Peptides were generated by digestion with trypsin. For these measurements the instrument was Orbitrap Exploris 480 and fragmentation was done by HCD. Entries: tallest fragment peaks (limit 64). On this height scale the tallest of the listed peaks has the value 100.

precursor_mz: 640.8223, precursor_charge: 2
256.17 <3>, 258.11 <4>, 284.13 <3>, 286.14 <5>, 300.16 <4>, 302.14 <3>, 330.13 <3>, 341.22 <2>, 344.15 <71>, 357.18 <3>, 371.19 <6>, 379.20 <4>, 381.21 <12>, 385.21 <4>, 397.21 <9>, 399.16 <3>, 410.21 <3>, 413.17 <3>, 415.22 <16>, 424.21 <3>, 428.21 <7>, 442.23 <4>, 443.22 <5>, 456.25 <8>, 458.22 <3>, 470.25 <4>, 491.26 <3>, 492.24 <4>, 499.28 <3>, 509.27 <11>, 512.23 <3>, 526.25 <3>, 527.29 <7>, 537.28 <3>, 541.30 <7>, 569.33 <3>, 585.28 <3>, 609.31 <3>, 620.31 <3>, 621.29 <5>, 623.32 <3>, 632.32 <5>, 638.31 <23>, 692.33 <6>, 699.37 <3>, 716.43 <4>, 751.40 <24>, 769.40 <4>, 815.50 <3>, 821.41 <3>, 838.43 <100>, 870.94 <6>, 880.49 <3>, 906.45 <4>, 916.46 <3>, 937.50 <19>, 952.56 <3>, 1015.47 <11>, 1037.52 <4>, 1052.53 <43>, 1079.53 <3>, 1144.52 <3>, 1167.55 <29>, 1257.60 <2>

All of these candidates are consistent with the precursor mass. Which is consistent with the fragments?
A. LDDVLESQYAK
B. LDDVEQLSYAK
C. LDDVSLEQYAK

Option C. b and y ion matches: 8 for A, 7 for B and 10 for C.

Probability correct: 99%
Fragment annotation: 258.11 is int EQ; 284.13 is int DVS-H2O; 302.14 is int DVS; 330.13 is int DDV; 344.15 is b3; 371.19 is int LEQ; 381.21 is y3; 415.22 is a4; 443.22 is b4; 458.22 is int SLEQ; 491.26 is y4-H2O; 492.24 is y4-NH3; 509.27 is y4; 512.23 is b5-H2O; 620.31 is y5-H2O; 621.29 is y5-NH3; 638.31 is y5; 751.40 is y6; 821.41 is y7-NH3; 838.43 is y7; 937.50 is y8; 1052.53 is y9; 1167.55 is y10